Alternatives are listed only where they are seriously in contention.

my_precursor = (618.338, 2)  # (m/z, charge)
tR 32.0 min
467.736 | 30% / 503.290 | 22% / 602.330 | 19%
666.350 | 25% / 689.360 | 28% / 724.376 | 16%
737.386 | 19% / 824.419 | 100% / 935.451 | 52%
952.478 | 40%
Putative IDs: {"GLIQSAYDIQK": "almost certain, 99%"}
PTMs: none | Matched intensity: 76% | Cleavages seen: 4 of 10 | Order taken from the database: G1-I3, Y7-K11
Annotation:
467.736 | 30% = y8-18^2 / 503.290 | 22% = ? / 602.330 | 19% = ?
666.350 | 25% = y5 / 689.360 | 28% = ? / 724.376 | 16% = ?
737.386 | 19% = y6 / 824.419 | 100% = y7 / 935.451 | 52% = y8-17
952.478 | 40% = y8

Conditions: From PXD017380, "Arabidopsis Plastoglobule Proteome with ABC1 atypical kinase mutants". Source species: Arabidopsis thaliana. Recorded for this sample: strain: Col-0; time: 2.5 weeks growth; medium: soil, 16 hour photoperiod. Proteins were subjected to digestion with trypsin. MS instrument: Q Exactive.